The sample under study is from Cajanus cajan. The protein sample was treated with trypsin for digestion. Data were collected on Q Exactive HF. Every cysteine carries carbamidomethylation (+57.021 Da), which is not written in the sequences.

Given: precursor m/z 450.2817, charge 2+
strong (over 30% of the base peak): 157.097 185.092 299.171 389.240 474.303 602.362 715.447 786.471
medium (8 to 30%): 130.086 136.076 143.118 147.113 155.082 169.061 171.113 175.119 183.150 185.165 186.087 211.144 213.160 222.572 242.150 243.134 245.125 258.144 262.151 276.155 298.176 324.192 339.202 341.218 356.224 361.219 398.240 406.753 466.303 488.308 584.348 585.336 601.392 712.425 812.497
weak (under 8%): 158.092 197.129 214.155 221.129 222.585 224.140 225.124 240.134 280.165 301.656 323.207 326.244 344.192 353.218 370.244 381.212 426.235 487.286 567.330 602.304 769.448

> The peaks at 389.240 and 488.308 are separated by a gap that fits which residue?
Gap: 99.068 | Match: valine (V) | Residue mass: 99.068

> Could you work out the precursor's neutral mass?
898.549 Da = 2 × (m/z − 1.00728).

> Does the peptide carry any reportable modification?
No, nothing to report.

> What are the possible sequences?
LGQLVLEK (99%)

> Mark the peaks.
130.09 = y(1)-NH3; 143.12 = a(2); 147.11 = y(1); 171.11 = b(2); 258.14 = y(2)-H2O; 276.16 = y(2); 299.17 = b(3); 326.24 = int(LVL); 341.22 = int(QLV); 356.22 = y(6)-H2O^2; 389.24 = y(3); 398.24 = int(GQLV); 488.31 = y(4); 601.39 = y(5); 712.43 = y(6)-NH3; 769.45 = y(7)-NH3; 786.47 = y(7)